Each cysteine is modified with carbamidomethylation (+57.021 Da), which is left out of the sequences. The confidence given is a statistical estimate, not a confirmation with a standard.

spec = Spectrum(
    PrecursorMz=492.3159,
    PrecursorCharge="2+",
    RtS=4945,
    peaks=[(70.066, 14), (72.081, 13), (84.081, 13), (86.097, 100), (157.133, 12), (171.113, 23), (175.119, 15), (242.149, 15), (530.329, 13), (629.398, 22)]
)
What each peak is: 72.081 imm. V | 86.097 imm. L/I | 171.113 b2 | 175.119 y1 | 242.149 b3 | 530.329 y4 | 629.398 y5
Candidate peptides: {"LGAIVLLER": 0.99}
Modifications: none
Chemical formula: C45H82N12O12
Monoisotopic mass: 982.6175 Da
Matched intensity: 84%
Backbone bonds with an ion: 5 of 8
Measured neutral mass: 982.617 Da
Order not fixed by the main ion series: L1-G2, L6-E8

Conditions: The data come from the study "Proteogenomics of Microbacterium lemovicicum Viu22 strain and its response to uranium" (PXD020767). The sample was taken from Microbacterium sp. LEw-1055. Experimental condition: strain: Viu22. Protease used: trypsin. Acquisition was done on Q Exactive HF.